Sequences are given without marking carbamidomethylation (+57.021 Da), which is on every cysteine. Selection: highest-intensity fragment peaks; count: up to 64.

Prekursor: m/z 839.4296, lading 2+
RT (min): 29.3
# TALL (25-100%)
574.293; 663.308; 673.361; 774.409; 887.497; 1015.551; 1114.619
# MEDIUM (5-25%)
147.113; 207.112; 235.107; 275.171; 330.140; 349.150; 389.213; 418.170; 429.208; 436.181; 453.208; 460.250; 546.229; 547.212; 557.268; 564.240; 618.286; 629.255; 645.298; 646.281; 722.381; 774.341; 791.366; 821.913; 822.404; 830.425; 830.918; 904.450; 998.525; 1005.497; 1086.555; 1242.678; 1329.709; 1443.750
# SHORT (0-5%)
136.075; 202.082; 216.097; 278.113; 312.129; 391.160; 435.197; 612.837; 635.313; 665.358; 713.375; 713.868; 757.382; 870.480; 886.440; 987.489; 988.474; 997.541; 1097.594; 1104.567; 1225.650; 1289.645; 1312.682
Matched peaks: 1015.551 -> y_9 | 1114.619 -> y_10 | 774.409 -> y_7 | 574.293 -> y_5 | 887.497 -> y_8 | 663.308 -> b_6 | 673.361 -> y_6 | 830.918 -> precursor-NH3++ | 1329.709 -> y_12 | 564.240 -> b_5 | 998.525 -> y_9-NH3 | 646.281 -> b_6-NH3 | 349.150 -> b_3 | 389.213 -> y_3 | 1242.678 -> y_11 | 235.107 -> b_2 | 830.425 -> precursor-H2O++ | 460.250 -> y_4 | 207.112 -> a_2 | 904.450 -> b_8 | 436.181 -> b_4 | 546.229 -> b_5-H2O | 791.366 -> b_7 | 722.381 -> y_13++ | 645.298 -> b_6-H2O | 330.140 -> NSQ internal | 1086.555 -> b_10-H2O | 547.212 -> b_5-NH3 | 557.268 -> y_5-NH3 | 1443.750 -> y_13 | 418.170 -> b_4-H2O | 275.171 -> y_2 | 774.341 -> b_7-NH3 | 429.208 -> NSQV internal | 1005.497 -> b_9 | 147.113 -> y_1 | 713.868 -> y_13-NH3++ | 1225.650 -> y_11-NH3 | 987.489 -> b_9-H2O | 202.082 -> NS internal | 1097.594 -> y_10-NH3 | 635.313 -> a_6 | 278.113 -> YN internal | 997.541 -> y_9-H2O | 1312.682 -> y_12-NH3 | 757.382 -> y_7-NH3 | 1289.645 -> b_12 | 713.375 -> y_13-H2O++ | 612.837 -> y_11-H2O++ | 136.075 -> Y immonium | 312.129 -> NSQ-H2O internal | 665.358 -> y_12++ | 216.097 -> SQ internal | 1104.567 -> b_10 | 988.474 -> b_9-NH3 | 886.440 -> b_8-H2O
Candidates, best first:
1. AYNSQVQLTVNANQK: firm
PTMs: none

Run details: Recorded for this sample: run type: standard. Peptide fragmentation: HCD. The peptides are synthetic standards.